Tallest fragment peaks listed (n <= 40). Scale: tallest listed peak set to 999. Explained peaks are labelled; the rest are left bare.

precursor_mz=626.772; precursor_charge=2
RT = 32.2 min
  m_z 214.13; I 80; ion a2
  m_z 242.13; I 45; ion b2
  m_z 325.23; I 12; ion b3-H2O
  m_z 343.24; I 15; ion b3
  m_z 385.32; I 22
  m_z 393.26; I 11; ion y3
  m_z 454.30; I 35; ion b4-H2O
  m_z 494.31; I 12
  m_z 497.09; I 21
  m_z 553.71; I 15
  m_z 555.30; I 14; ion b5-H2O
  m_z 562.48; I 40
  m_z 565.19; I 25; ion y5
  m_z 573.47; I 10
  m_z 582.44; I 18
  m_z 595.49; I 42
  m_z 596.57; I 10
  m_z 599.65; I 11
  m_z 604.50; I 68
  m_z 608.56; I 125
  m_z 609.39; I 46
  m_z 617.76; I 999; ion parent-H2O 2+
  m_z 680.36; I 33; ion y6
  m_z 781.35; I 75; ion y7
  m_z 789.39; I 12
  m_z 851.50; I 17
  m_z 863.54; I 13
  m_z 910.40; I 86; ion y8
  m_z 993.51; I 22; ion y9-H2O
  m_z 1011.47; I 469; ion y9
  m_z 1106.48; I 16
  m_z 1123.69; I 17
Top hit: (+57.02)-ALTETDGDMDK
P(correct): 75%
Not ruled out: none
Precursor neutral mass: 1251.529 Da

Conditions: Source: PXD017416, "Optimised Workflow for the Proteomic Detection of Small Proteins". The biological material was derived from Bacillus subtilis subsp. subtilis str. 168. For digestion, trypsin was used. The spectra were recorded with CID fragmentation. Fragment m/z values are accurate only to about 0.5.